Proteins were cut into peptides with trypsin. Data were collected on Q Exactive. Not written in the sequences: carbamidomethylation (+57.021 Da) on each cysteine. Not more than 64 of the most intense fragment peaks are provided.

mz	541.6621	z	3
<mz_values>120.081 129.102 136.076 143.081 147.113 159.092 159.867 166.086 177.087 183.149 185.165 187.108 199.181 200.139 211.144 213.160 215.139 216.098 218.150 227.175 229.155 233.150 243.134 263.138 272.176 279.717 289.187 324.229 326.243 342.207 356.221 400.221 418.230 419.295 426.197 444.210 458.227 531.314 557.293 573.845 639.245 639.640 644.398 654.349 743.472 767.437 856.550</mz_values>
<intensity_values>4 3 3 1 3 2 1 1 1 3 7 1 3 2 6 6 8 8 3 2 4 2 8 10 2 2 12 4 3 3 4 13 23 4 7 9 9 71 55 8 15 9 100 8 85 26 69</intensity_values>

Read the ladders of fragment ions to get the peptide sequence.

For precursor m/z 541.6621 and charge 3+: neutral mass 1621.964 Da.

The y series goes from the C-terminus, and its starting value is water plus a proton (19.018):
y1 147.113: +128.095 = K
y2 218.150: +71.037 = A
y3 289.187: +71.037 = A
y4 418.230: +129.043 = E
y5 531.314: +113.084 = L/I
y6 644.398: +113.084 = L/I
y7 743.472: +99.074 = V
y8 856.550: +113.078 = L/I
From the final y ion to the whole peptide (MH+): 766.42 = a gap (residues unknown)

b series (read from the N-terminus; start 1.007, a proton):
b2 243.134: +242.127 = a gap consistent with E + L/I, or K + N
b4 458.227: +215.093 = a gap consistent with N + T, or Q + S
b5 557.293: +99.066 = V
b6 654.349: +97.056 = P
b7 767.437: +113.088 = L/I

From these steps alone: (242.127 Da)(215.093 Da)VPLLVLLEAAK. Each L may be isoleucine.

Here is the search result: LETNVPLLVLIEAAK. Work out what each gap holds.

Gap 242.127 -> LE (242.127)
Gap 215.093 -> TN (215.091)
The whole peptide comes to 1621.965 Da, against 1621.964 measured.

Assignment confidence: confident, 99%
Peaks accounted for: 129.102 is y1-H2O | 143.081 is internal-AA | 147.113 is y1 | 183.149 is internal-PL-CO | 185.165 is internal-LV-CO | 199.181 is internal-LL-CO | 200.139 is y2-H2O | 211.144 is internal-PL | 213.160 is internal-LV | 215.139 is a2 | 216.098 is internal-TN | 218.150 is y2 | 227.175 is internal-LL | 243.134 is b2 | 289.187 is y3 | 324.229 is internal-PLL | 326.243 is internal-LLV | 356.221 is internal-LIE | 400.221 is y4-H2O | 418.230 is y4 | 444.210 is internal-ETNV | 458.227 is b4 | 531.314 is y5 | 557.293 is b5 | 644.398 is y6 | 654.349 is b6 | 743.472 is y7 | 767.437 is b7 | 856.550 is y8